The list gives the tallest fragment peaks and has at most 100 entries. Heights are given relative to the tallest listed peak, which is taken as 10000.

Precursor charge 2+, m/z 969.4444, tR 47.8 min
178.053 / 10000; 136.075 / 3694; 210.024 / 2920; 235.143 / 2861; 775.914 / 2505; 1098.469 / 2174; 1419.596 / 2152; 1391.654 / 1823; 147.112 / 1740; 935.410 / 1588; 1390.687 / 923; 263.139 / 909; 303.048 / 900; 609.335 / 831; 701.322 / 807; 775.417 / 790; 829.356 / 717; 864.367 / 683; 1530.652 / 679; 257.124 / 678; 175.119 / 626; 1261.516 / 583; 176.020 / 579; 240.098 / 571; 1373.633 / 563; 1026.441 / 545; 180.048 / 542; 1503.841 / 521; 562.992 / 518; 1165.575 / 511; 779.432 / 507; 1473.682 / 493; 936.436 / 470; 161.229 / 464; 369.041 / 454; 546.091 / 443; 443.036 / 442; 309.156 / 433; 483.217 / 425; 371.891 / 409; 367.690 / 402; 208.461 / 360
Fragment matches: [(136.075, "Imm-Y"), (147.112, "y1"), (235.143, "a2"), (263.139, "b2"), (701.322, "y5"), (829.356, "y13-H2O 2+"), (864.367, "y6"), (935.410, "y7"), (1098.469, "y8"), (1261.516, "y9"), (1419.596, "y11"), (1530.652, "y12-NH3")]
Suggested sequence: YVQQGTYYAYC[Carbamidomethyl]HAWK (90%)
PTMs: carbamidomethylation on C11 | Chemical formula: C91H120N22O24S | Monoisotopic mass: 1936.8567 Da | Precursor mass error: +9.1 ppm | Share of listed intensity explained: 37% | Precursor neutral mass: 1936.874 Da | Order taken from the database: Y1-V2, G5-T6, C11-W14

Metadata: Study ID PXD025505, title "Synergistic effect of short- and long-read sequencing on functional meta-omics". The sample: organism: human gut metagenome; material: feces; clinical group: healthy; extract: protein fraction from sequential DNA/RNA/protein extraction, in-gel tryptic digest. Enzymatic digestion was performed using trypsin. Analysis was carried out on Q Exactive HF.